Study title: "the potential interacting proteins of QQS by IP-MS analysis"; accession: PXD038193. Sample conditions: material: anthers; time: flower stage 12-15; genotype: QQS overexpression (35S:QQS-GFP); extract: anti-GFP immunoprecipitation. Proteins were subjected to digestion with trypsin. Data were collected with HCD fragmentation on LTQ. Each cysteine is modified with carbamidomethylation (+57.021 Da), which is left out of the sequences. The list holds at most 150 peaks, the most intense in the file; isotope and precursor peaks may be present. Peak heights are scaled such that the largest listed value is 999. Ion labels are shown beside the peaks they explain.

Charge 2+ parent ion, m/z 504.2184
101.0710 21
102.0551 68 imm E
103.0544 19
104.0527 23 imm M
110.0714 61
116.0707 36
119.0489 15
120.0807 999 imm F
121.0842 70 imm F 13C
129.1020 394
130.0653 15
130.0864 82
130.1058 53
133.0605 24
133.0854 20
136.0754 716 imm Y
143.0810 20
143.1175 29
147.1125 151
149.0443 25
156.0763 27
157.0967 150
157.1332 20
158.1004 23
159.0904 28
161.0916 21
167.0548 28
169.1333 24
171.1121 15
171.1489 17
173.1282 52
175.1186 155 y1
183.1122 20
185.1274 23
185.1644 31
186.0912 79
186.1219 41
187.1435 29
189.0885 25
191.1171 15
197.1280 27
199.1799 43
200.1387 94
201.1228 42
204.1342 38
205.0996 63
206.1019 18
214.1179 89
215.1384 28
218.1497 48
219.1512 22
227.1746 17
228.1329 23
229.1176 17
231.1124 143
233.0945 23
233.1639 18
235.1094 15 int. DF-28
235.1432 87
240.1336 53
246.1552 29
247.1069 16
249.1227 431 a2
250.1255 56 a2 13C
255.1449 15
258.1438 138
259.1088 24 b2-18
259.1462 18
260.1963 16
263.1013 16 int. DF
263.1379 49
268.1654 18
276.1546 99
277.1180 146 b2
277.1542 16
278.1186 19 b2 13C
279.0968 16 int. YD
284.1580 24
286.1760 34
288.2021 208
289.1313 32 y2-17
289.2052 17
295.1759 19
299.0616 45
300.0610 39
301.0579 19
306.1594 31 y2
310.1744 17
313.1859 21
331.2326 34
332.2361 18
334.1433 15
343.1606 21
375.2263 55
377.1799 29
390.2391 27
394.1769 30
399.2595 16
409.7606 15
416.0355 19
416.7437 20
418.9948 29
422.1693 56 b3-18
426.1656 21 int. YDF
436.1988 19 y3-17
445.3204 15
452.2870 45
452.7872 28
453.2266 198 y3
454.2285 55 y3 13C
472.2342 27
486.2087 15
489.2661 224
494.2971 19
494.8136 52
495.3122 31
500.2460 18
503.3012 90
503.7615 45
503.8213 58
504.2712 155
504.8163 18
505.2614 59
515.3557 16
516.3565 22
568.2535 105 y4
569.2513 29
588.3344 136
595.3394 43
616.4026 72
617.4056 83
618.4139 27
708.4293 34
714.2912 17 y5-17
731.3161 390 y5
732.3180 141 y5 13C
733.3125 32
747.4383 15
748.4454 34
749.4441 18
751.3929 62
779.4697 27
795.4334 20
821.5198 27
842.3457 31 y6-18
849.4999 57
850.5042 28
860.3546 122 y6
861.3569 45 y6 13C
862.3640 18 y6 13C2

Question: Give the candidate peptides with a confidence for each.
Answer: FEYDFMR [very strong, 99%]
Probable second peptide in the scan: GVTMTALLAK (2+), giving y1 147.1125, b2 157.0967, y2 218.1497, b3 258.1438, y3 331.2326, y5 515.3557, y6 616.4026, y7 747.4383